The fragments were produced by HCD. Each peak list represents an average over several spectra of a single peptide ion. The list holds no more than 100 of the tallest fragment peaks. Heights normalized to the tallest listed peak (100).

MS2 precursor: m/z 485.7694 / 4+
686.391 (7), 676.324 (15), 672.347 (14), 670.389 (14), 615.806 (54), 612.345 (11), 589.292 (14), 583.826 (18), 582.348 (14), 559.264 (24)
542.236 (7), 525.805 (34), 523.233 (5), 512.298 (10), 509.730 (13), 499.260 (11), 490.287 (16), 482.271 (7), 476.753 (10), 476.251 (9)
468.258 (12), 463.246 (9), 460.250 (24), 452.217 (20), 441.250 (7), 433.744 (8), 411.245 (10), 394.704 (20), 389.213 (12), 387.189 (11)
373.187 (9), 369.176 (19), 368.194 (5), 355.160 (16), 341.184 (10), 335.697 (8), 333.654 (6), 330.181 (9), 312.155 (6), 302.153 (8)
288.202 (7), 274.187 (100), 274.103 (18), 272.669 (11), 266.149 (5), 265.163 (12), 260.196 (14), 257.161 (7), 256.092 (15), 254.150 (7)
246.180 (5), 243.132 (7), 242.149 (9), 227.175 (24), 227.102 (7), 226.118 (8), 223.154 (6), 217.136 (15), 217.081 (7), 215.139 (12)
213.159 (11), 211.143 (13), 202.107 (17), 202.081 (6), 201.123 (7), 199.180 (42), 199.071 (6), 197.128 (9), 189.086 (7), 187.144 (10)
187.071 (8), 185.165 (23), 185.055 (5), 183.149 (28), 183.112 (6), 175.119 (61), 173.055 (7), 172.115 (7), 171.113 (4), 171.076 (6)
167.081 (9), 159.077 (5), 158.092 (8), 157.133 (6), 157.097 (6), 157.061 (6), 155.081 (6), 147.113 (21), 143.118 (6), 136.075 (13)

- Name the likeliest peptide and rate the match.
  KPQRVEQLALTSEADVR [very high]

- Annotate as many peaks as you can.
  {"158.09": "y1-NH3", "175.12": "y1", "257.16": "y2-NH3", "274.19": "y2", "389.21": "y3", "433.74": "b7^2", "460.25": "y4", "490.29": "b8^2", "525.81": "b9^2", "582.35": "b10^2", "589.29": "y5", "676.32": "y6"}

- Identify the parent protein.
  Multifunctional CCA protein (cca, P06961), residues 331 to 347.

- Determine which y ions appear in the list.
  y1, y2, y3, y4, y5 and y6.